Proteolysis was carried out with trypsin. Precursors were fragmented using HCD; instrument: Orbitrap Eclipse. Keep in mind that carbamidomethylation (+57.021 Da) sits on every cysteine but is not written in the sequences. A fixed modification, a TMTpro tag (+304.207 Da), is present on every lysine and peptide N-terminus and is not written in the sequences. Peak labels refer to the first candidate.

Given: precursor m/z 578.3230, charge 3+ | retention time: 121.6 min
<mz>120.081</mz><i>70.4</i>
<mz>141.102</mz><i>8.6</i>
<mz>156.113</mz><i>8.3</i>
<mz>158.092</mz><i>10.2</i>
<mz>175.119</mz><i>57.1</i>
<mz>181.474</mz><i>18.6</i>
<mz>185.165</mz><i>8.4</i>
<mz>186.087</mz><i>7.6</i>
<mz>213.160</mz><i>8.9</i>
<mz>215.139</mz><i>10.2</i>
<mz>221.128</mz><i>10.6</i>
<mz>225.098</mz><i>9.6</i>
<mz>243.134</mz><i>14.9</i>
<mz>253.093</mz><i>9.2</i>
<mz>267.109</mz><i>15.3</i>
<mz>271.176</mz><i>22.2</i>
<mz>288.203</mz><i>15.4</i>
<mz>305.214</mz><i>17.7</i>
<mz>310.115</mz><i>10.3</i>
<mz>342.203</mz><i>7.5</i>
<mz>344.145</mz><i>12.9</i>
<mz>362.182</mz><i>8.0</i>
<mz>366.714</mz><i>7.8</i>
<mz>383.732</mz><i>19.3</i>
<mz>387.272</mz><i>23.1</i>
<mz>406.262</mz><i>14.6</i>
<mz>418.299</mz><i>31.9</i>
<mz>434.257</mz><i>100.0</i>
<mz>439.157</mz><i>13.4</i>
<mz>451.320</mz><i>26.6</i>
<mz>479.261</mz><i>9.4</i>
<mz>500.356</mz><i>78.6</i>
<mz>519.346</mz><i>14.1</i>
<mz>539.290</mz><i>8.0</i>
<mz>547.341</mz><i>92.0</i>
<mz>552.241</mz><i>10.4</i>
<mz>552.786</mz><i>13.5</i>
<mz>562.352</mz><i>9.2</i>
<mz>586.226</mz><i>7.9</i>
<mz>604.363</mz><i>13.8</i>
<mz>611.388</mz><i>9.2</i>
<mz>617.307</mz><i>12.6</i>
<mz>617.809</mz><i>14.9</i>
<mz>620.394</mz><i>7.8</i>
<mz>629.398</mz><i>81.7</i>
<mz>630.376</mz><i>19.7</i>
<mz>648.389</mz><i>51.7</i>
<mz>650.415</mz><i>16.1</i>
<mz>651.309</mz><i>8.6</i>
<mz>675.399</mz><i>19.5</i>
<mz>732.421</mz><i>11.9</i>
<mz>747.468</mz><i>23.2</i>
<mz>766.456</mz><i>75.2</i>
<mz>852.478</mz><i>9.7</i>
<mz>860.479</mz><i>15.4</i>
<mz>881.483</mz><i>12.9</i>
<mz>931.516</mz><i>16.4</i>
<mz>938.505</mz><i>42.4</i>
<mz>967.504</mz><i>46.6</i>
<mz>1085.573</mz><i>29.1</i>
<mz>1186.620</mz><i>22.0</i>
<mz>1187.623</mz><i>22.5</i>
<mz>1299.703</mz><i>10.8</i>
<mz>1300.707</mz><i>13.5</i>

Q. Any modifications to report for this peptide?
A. No, nothing to report.

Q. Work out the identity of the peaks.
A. y1 +R = 175.119, y2 +I = 288.203, y3 +V = 387.272, y4 +L = 500.356, y5 +E = 629.398, y6 +H = 766.456, y6 2+ = 383.732, y7 +D = 881.483, y8 +G = 938.505, y9 +F = 1085.573, y10 +T = 1186.620, y11 +L = 1299.703, b1 +E = 434.257, b2 +L = 547.341, b3 +T = 648.389, b5 +FG = 852.478, b6 +D = 967.504, b7 2+ +H = 552.786, b8 2+ +E = 617.307, y1-NH3 = 158.092, y2-NH3 = 271.176, y5-H2O = 611.388, b3-H2O = 630.376, a1 = 406.262, a2 = 519.346, a3 = 620.394, LV-CO internal = 185.165, LV internal = 213.160, LT internal = 215.139, DH-CO internal = 225.098, EL internal = 243.134, DH internal = 253.093, HE internal = 267.109, GDH internal = 310.115, ELV internal = 342.203, GDHE internal = 439.157, HELV internal = 479.261, immonium F = 120.081, tag ion = 305.214, b8 2+ iso1 = 617.809, y10 iso1 = 1187.623, y11 iso1 = 1300.707

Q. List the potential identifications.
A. ELTFGDHELVIR
Confidence in the match: 0.99

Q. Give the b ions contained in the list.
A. b1, b2, b3, b5, b6, b7 and b8.

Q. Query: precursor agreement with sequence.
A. Expected m/z 578.3233; deviation -0.5 ppm.

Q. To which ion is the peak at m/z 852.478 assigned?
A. It is b5 at m/z 852.478: the first 5 residues (ELTFG), charge 1+.